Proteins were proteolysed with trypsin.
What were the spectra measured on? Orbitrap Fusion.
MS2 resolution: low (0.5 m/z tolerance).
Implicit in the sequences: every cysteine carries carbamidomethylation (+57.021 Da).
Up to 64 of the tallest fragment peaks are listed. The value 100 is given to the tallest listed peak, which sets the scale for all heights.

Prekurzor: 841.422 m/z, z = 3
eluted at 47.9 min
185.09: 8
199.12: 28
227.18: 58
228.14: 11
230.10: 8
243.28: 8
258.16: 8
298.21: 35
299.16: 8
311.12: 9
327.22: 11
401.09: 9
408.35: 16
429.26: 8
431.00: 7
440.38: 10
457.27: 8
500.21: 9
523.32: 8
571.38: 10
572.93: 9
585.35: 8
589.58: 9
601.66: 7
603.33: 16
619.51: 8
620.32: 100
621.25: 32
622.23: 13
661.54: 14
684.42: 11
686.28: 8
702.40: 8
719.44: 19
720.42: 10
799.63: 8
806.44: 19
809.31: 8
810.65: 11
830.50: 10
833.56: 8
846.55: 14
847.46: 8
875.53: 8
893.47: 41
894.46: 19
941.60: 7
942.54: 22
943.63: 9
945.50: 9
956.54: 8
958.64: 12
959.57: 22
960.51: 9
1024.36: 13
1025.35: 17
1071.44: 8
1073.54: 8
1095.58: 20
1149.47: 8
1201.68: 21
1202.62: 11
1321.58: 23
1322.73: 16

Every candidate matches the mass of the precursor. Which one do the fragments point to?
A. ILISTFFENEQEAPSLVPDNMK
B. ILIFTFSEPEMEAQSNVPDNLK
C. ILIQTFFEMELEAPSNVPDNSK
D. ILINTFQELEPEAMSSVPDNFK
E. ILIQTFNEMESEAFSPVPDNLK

D, that is, ILINTFQELEPEAMSSVPDNFK. Matches (b and y ions) = 4 for A, 3 for B, 3 for C, 17 for D and 4 for E.

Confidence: confident
Assigned peaks:
a2	199.12
b2	227.18
y3	408.35
y4	523.32
y5-NH3	603.33
y5	620.32
y5 isotope	621.25
y12 2+	661.54
b6-H2O	684.42
b6	702.40
y6	719.44
y6 isotope	720.42
y7	806.44
b7	830.50
y8-H2O	875.53
y8	893.47
y8 isotope	894.46
b8-H2O	941.60
b8-NH3	942.54
b8-NH3 isotope	943.63
b8	959.57
b8 isotope	960.51
y9	1024.36
y10	1095.58
b10	1201.68
b10 isotope	1202.62
y12	1321.58
y12 isotope	1322.73